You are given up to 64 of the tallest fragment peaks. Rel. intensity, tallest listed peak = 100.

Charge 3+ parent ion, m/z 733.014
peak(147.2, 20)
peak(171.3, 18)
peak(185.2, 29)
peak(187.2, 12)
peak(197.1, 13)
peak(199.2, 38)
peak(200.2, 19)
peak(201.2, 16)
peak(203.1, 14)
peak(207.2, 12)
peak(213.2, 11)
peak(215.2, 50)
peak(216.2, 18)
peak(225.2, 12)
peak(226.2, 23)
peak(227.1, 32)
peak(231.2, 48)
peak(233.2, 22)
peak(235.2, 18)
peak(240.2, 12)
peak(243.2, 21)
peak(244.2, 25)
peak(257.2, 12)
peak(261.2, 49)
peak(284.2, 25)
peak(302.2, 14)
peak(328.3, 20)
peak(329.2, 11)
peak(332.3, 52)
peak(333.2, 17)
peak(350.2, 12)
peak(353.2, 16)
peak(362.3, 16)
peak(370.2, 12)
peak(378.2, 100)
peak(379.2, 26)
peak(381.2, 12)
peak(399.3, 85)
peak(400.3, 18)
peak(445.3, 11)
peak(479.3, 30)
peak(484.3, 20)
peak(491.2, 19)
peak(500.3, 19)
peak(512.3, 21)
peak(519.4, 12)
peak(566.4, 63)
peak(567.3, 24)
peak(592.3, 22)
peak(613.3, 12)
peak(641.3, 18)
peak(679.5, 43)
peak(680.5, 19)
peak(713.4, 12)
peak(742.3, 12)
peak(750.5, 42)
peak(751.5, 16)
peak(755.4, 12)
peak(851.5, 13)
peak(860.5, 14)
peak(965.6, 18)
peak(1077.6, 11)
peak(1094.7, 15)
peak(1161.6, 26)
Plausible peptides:
  DDFITPEGDIENTAISFANK (99%)
Modifications: none; Explained intensity: 48%; Bonds covered: 14 of 19; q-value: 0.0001
Fragment annotation: y1 +K = 147.2; y2 +N = 261.2; y3 +A = 332.3; y4 +F = 479.3; y4 2+ = 240.2; y5 +S = 566.4; y6 +I = 679.5; y7 +A = 750.5; y8 +T = 851.5; y9 +N = 965.6; y10 +E = 1094.7; b2 +DD = 231.2; b3 +F = 378.2; b4 +I = 491.2; b5 +T = 592.3; y2-H2O = 243.2; y2-NH3 = 244.2; y10-NH3 = 1077.6; a2 = 203.1; a3 = 350.2; b3 isotope = 379.2; y5 isotope = 567.3; y6 isotope = 680.5; y7 isotope = 751.5

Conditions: The sample derives from Apis mellifera. The protease used was trypsin. Acquisition details: instrument Orbitrap Exploris 240, fragmentation HCD. Fragment m/z values are accurate only to about 0.5.